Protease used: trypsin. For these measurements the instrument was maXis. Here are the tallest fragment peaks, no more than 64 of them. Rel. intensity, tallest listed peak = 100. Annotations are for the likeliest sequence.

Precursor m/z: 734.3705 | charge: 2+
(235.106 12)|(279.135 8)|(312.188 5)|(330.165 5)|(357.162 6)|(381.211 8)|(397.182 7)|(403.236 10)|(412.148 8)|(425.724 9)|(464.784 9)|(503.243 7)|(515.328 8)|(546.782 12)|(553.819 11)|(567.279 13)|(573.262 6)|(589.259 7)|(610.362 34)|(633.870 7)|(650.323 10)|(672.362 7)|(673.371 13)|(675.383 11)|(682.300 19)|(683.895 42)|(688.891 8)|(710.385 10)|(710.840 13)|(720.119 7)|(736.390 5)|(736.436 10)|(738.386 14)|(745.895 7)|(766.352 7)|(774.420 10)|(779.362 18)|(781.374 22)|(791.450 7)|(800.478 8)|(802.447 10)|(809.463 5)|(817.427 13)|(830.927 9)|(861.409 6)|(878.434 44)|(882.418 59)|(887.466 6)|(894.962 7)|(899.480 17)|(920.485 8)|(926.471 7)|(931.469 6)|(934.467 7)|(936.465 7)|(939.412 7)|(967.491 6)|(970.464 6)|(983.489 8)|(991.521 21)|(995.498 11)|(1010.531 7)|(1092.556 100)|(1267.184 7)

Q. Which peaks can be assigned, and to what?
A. 1092.556 [y9], 882.418 [y7], 781.374 [y6], 682.300 [y5], 567.279 [y4], 235.106 [a2], 546.782 [y9++], 995.498 [y8]

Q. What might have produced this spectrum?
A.
* DFLPLTVDYQEK - almost certain

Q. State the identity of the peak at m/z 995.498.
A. The ion observed at m/z 995.498 is y8. It represents the last 8 residues (LTVDYQEK), charge 1+.

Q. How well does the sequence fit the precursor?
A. -1.9 ppm, based on a calculated m/z of 734.3719.

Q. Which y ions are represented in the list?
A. y4, y5, y6, y7, y8 and y9.